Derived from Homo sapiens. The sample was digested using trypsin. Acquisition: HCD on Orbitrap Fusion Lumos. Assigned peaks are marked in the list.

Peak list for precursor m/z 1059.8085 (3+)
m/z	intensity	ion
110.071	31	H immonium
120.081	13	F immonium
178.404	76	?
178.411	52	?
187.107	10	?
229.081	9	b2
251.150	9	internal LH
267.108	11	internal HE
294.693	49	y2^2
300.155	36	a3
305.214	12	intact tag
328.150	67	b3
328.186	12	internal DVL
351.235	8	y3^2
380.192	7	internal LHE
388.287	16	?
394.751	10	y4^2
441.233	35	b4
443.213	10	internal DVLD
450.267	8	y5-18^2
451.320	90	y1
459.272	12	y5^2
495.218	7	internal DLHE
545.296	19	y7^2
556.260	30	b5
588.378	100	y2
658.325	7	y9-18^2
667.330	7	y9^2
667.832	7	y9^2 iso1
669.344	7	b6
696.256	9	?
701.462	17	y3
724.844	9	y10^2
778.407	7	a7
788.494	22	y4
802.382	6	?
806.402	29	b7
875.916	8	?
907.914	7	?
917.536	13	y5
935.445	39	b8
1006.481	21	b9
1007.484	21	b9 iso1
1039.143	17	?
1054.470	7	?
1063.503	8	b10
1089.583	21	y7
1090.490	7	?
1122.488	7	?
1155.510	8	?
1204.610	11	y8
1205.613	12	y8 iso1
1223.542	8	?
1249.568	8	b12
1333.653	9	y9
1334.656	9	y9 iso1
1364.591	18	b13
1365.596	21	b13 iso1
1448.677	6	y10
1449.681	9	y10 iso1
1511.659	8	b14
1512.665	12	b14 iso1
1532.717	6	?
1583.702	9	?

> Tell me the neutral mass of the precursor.
3176.404 Da, from (m/z − 1.00728) × 3.

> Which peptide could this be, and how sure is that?
[Acetyl]-ADVLDLHEAGGEDFAM[Oxidation]DEDGDESIHK[TMTpro]
Reliability: 0.99